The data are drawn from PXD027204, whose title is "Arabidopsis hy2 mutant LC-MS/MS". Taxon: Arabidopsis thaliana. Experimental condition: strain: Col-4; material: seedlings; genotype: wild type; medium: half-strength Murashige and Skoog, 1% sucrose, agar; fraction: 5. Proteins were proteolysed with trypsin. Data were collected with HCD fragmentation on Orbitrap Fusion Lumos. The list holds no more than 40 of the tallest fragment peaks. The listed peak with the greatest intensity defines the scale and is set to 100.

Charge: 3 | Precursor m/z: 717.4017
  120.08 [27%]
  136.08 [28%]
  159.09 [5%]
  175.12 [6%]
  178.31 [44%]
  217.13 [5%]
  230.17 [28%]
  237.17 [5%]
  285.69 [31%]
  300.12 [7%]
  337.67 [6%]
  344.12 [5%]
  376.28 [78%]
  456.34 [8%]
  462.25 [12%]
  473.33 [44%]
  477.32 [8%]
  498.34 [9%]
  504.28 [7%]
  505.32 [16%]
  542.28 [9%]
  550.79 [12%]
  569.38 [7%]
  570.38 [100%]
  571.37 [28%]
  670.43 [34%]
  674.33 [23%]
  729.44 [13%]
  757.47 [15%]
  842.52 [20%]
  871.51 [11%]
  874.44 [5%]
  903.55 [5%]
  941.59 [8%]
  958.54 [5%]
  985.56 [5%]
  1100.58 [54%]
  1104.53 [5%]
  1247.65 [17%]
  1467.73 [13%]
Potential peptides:
- [TMT6plex]-LLDVSNNDFYGIPPK[TMT6plex] [almost certain, 99%]
Modified residues: a TMT 6/10/11-plex tag on the N-terminus and a TMT 6/10/11-plex tag on K15; Chemical formula: C94[13C]8H158N20[15N]2O28; Theoretical neutral mass: 2149.1825 Da; Share of listed intensity explained: 70%; Bonds covered: 12 of 14; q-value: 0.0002; Source protein: Receptor-like kinase TMK3 (TMK3, Q9SIT1); Location: 416-430; Organism: Arabidopsis thaliana; Observed mass: 2149.183 Da
Interpreted peaks: {"376.28": "y(1)", "473.33": "y(2)", "237.17": "y(2)++", "570.38": "y(3)", "285.69": "y(3)++", "903.55": "y(6)", "456.34": "b(2)", "571.37": "b(3)", "670.43": "b(4)", "757.47": "b(5)", "871.51": "b(6)", "985.56": "b(7)", "1100.58": "b(8)", "1247.65": "b(9)", "1467.73": "b(11)", "344.12": "int(NND)", "120.08": "Imm-F", "136.08": "Imm-Y", "230.17": "tag ion"}